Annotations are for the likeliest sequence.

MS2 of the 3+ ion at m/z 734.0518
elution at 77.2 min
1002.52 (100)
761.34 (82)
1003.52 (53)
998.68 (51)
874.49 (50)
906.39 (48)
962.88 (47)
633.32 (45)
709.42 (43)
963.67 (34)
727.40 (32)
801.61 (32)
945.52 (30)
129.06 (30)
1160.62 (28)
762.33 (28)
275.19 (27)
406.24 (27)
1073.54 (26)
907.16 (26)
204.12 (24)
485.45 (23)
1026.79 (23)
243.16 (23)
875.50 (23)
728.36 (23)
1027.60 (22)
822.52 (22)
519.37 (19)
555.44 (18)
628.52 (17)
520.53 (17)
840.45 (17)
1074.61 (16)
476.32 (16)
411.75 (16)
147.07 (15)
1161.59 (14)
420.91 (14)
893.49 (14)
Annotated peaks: 406.24 y4, 420.91 b8++, 485.45 b9++, 519.37 y5, 555.44 b11-H2O++, 628.52 b13++, 633.32 y6, 709.42 b7-H2O, 727.40 b7, 761.34 y7, 762.33 y7 13C, 822.52 b8-H2O, 840.45 b8, 874.49 y8, 875.50 y8 13C, 945.52 y9, 1002.52 y10, 1003.52 y10 13C, 1073.54 y11, 1074.61 y11 13C, 1160.62 y12, 1161.59 y12 13C
Rank 1: ESKTPAILEASAGAIQNLCAGR
Match probability: 0.99
Other candidates: n/a
Modified residues: none; Molecular formula: C92H158N28O32S; Calculated monoisotopic mass: 2199.1318 Da; Mass error: +0.8 ppm; Matched intensity: 60%; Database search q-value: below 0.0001; Observed mass: 2199.134 Da; Stretches of unproven order: E1-I7, C19-R22

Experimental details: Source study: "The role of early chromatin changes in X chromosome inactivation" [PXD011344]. Species sampled: Mus musculus. Recorded for this sample: strain: TX1072 female embryonic stem cell line or derived clone; material: embryonic stem cell nuclear extract; extract: anti-FLAG immunoprecipitation, on-bead digest. Proteins were subjected to digestion with trypsin. The instrument was Orbitrap Fusion, and the fragmentation method was HCD. Fragments were measured at unit resolution, so match them within 0.5 m/z.